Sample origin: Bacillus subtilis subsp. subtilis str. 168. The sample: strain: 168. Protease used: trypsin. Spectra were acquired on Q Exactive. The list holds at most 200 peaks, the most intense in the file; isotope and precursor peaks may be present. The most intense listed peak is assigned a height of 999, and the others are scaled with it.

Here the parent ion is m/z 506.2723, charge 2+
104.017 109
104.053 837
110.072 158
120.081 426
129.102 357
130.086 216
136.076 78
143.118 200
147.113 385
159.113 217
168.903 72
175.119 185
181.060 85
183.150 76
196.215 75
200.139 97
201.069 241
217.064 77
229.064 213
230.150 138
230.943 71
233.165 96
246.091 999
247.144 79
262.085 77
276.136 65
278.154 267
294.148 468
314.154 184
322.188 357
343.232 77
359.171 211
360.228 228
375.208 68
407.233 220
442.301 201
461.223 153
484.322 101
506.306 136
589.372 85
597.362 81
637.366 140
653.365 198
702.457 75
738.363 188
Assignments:
- 246.091: b2
- 104.053: imm. M
- 294.148: y2
- 120.081: imm. F
- 147.113: y1
- 129.102: y1-H2O
- 360.228: int LFV
- 407.233: y3
- 130.086: y1-NH3
- 229.064: b2-NH3
- 359.171: b3
- 442.301: y4-CH4SO
- 653.365: y5
- 230.150: y2-CH4SO
- 589.372: y5-CH4SO
- 247.144: int FV
- 343.232: y3-CH4SO
- 702.457: y6-CH4SO
- 276.136: y2-H2O
Peptide call: MNLFVLM(+15.99)K [0.99]
Mods: oxidation on M7; Error: +0.7 ppm; Bond coverage: 5 of 7; Protein: Electron transfer flavoprotein subunit beta (etfB, P94550); Neutral mass: 1010.530 Da